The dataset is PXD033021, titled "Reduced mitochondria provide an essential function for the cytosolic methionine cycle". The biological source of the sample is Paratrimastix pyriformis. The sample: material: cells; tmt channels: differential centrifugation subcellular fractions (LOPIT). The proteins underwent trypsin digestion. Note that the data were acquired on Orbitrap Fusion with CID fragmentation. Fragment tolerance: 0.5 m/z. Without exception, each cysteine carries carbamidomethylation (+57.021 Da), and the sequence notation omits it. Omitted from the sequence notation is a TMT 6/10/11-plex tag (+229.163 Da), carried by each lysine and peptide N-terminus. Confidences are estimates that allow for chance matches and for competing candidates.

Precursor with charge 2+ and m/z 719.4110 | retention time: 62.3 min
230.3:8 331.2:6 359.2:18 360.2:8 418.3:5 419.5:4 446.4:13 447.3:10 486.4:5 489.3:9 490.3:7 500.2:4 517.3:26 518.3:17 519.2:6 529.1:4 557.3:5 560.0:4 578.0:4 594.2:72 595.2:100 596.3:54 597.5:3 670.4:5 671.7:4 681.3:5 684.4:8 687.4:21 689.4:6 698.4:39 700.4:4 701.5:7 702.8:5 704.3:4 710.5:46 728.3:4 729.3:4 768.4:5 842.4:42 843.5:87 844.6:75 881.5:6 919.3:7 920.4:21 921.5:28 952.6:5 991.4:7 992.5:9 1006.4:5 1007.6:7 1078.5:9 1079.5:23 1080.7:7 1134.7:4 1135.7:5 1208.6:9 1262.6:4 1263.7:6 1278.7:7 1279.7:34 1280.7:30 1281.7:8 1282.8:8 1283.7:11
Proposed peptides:
1. QQALSSSMK (confidence 75%)
2. ESYTQRIRR (confidence 5%)
3. something unlisted (confidence 20%)
Fragment annotation under the best match:
594.2 y3+
710.5 precursor-H2O++
359.2 y1-NH3+
489.3 y2-H2O+
881.5 y6+
557.3 b3+
681.3 y4+
768.4 y5+
486.4 b2+
670.4 b4+
952.6 y7+